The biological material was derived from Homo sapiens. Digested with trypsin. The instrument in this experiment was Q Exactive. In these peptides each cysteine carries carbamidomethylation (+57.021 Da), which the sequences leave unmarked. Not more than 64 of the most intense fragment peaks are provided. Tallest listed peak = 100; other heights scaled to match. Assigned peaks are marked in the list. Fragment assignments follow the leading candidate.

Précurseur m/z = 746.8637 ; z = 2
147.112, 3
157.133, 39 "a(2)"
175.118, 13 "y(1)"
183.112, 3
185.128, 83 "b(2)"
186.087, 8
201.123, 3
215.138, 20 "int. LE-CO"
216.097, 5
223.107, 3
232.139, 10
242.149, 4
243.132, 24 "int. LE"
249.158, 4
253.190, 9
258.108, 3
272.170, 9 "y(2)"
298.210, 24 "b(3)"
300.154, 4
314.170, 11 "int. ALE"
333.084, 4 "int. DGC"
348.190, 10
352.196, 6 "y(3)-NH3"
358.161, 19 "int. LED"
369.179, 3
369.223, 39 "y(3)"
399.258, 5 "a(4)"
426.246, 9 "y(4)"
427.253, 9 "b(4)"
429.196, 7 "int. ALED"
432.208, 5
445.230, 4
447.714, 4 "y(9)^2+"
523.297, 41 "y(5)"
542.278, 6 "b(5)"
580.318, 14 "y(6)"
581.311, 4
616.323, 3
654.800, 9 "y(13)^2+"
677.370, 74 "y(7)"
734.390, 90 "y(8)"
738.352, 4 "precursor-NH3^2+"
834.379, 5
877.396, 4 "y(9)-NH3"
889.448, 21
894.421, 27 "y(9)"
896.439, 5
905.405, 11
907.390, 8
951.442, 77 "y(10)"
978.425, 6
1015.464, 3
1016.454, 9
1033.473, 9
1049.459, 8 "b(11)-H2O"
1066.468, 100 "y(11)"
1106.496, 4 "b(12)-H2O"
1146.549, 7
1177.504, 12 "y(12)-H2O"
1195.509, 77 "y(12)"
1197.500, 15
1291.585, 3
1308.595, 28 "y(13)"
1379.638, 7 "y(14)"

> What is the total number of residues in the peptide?
Number of residues: 15.

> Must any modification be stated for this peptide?
No, none to report.

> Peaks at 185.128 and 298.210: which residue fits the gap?
Difference 113.082, in line with leucine or isoleucine (L/I) (residue mass 113.084).

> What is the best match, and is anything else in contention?
1. LALEDGCGPGPGPPR, 0.99

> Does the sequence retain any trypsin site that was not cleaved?
Count: 0.

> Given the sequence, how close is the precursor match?
Theory gives m/z 746.8643; the error is then -0.8 ppm.